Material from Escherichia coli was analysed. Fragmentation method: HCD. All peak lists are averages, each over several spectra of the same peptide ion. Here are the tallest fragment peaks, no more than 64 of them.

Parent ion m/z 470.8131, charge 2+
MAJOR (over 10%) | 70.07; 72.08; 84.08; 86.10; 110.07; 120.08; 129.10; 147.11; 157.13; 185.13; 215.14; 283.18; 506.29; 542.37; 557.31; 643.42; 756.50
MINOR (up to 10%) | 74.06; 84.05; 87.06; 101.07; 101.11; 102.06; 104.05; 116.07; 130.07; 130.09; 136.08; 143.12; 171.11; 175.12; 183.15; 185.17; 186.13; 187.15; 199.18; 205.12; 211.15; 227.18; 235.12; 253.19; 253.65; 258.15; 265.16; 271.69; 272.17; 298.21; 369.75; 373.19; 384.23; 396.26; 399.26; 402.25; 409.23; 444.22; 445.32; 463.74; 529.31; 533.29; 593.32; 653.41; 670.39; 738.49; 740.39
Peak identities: 147.11 y1 +K | 445.32 y4 +GKL | 542.37 y5 +P | 271.69 y5^2 | 643.42 y6 +T | 756.50 y7 +L | 185.13 b2 +AL | 298.21 b3 +L | 399.26 b4 +T | 129.10 y1-18 | 130.09 y1-17 | 738.49 y7-18 | 369.75 y7-18^2 | 157.13 a2 | 186.13 internal-GK | 187.15 internal-LT-28 | 199.18 internal-LL-28 | 215.14 internal-LT | 227.18 internal-LL | 283.18 internal-PGK | 384.23 internal-TPGK | 396.26 internal-PGKL | 70.07 imm P | 74.06 imm T | 84.08 imm K-17 | 86.10 imm L/I | 101.11 imm K
Proposed peptide: ALLTPGKLK
How sure: 0.99
Elemental formula: C44H81N11O11; Monoisotopic mass: 939.6117 Da; Share of listed intensity explained: 69%; Order taken from the database: A1-L2, G6-L8